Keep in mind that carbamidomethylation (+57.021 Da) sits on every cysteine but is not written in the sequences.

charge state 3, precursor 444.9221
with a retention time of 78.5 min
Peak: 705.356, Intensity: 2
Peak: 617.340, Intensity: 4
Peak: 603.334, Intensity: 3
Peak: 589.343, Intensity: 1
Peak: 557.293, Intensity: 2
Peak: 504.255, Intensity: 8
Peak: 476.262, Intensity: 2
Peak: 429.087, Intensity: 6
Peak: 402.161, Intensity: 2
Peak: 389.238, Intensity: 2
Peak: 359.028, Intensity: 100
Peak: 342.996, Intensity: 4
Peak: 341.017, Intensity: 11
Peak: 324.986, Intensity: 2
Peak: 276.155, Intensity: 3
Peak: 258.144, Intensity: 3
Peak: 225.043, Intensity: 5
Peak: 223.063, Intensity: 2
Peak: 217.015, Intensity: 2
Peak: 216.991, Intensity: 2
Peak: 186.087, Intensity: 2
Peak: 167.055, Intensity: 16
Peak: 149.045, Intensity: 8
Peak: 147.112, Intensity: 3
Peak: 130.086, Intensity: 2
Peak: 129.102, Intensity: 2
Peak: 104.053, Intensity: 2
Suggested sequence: ARFEILDVIEK
Confidence: good, 90%
Other candidates: none in contention
PTMs: none | Chemical formula: C61H101N15O18 | Calculated mass: 1331.7449 Da | Precursor error: -0.3 ppm | Intensity explained: 17% | Backbone bonds with an ion: 6 of 10 | Taxon: Streptococcus mutans | Residues the ladder does not order: A1-E4, D7-V8
Fragment assignments:
147.112	y1+
276.155	y2+
389.238	y3+
603.334	y5+
504.255	b4+
617.340	b5+
129.102	y1-H2O+
130.086	y1-NH3+
258.144	y2-H2O+
476.262	a4+
589.343	a5+

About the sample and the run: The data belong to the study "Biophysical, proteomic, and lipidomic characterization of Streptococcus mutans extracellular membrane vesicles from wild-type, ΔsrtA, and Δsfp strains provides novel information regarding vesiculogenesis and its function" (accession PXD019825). Material from Streptococcus mutans serotype C was analysed. Recorded for this sample: material: cytoplasmic membrane; medium: Terleckyj defined medium; genotype: sfp deletion. Enzyme: trypsin. Tandem mass spectra were obtained on Q Exactive HF.